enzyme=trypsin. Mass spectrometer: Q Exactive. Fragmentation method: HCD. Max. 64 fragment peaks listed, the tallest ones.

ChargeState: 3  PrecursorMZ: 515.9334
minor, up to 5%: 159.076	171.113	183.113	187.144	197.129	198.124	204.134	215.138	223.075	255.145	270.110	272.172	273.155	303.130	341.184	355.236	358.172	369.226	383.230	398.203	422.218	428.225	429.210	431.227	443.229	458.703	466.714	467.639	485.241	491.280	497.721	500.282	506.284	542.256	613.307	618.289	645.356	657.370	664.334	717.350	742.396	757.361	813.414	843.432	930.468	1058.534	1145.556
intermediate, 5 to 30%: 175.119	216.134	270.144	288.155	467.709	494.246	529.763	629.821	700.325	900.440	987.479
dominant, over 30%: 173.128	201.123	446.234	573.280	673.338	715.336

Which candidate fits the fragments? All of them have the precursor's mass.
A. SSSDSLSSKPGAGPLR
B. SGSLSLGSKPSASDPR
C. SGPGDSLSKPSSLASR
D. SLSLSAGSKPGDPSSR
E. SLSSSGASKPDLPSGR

Answer: D

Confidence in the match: 0.99
Peaks accounted for: y1 (175.12), y4 (446.23), y6 (618.29), y7 (715.34), y7^2+ (358.17), y8 (843.43), y8^2+ (422.22), y9 (930.47), y10 (987.48), y10^2+ (494.25), y11^2+ (529.76), y12 (1145.56), y12^2+ (573.28), y13^2+ (629.82), y14^2+ (673.34), b2 (201.12), b3 (288.16), y4-H2O (428.23), y4-NH3 (429.21), y10-H2O^2+ (485.24), y14-H2O^2+ (664.33), b2-H2O (183.11), b3-H2O (270.14), b4-H2O (383.23), a2 (173.13), int SA (159.08), int SK-H2O (198.12), int SK (216.13), int GSK-H2O (255.15), int PGD (270.11), int GSK (273.16), int SAGS (303.13), int KPGD (398.20)